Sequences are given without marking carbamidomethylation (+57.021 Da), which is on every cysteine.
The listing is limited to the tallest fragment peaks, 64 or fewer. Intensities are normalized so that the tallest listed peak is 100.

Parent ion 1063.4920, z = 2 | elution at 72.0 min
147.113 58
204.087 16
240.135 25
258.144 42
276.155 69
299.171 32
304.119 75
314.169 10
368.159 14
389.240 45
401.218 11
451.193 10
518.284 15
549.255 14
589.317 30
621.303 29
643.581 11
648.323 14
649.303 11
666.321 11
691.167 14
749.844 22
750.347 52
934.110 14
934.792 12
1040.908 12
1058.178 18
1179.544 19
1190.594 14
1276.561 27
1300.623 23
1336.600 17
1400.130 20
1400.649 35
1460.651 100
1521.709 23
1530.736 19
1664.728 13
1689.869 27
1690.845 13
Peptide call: LGQYGFPSPEWSEVSEDAK, 0.90
Chemical formula: C96H136N22O33 | Calculated mass: 2124.9640 Da | Intensity explained: 28% | Backbone bonds with an ion: 7 of 18 | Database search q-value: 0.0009 | Source protein: MAP kinase-activated protein kinase 3 (MAPKAPK3, Q3SYZ2) | Residues: 262-280 | Organism: Bos taurus | Observed mass: 2124.969 Da
Assigned peaks: y1+ at 147.11, b3+ at 299.17, internal-YGF at 368.16, y5+ at 549.26, y6+ at 648.32, b6-NH3+ at 649.30, b6+ at 666.32, y11+ at 1276.56, y13+ at 1460.65, b15+ at 1664.73

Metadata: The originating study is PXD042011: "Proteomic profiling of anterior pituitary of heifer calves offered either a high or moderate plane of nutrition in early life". Species sampled: Bos taurus. Experimental condition: material: anterior pituitary; time: 21 weeks of age. The protein sample was treated with trypsin for digestion. Which instrument and fragmentation? Q Exactive HF and HCD.